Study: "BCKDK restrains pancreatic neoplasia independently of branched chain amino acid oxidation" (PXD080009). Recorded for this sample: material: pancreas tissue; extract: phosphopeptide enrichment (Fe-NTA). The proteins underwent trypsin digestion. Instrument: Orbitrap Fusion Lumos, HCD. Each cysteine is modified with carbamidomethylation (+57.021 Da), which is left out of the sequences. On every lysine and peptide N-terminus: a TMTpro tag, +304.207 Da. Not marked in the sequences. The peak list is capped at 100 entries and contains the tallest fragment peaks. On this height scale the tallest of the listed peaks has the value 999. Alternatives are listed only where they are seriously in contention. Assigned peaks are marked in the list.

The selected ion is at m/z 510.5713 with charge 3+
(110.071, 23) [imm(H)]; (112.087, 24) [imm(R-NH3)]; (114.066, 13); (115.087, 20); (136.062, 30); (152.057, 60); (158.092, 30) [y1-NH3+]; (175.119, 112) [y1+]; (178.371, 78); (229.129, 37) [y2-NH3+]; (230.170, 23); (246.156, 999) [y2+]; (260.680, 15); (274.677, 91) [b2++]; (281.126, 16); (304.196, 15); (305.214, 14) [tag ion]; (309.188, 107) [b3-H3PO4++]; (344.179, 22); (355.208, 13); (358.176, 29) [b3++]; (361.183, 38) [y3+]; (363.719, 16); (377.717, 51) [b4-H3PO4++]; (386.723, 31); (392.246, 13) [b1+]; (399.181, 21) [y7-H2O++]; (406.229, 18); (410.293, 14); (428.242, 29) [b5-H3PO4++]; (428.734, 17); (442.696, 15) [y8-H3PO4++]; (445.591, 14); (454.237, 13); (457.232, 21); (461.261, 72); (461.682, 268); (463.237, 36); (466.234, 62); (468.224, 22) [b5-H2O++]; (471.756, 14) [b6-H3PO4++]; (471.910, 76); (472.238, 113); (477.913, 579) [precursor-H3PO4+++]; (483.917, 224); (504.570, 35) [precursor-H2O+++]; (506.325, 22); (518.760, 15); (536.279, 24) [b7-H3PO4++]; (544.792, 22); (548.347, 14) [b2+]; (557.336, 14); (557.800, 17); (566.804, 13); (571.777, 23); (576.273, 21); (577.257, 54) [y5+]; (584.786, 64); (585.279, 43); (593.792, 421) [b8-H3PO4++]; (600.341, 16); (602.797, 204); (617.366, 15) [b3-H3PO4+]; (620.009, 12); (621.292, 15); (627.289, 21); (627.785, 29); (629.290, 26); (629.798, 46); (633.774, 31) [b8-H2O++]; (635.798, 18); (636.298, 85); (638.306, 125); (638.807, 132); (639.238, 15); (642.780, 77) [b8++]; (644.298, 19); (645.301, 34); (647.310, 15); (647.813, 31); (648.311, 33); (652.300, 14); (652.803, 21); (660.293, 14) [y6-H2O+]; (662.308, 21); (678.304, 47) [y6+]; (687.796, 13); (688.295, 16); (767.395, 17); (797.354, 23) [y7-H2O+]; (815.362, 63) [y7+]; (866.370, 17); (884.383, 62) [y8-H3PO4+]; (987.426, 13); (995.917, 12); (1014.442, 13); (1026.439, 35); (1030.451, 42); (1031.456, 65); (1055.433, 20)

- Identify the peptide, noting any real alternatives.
  SRS(ph)HTSEDAR
Confidence in the match: 0.99

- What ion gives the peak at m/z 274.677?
  m/z 274.677: b2++, the first 2 residues (SR), charge 2+.

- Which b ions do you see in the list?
  b1, b2, b3 and b8.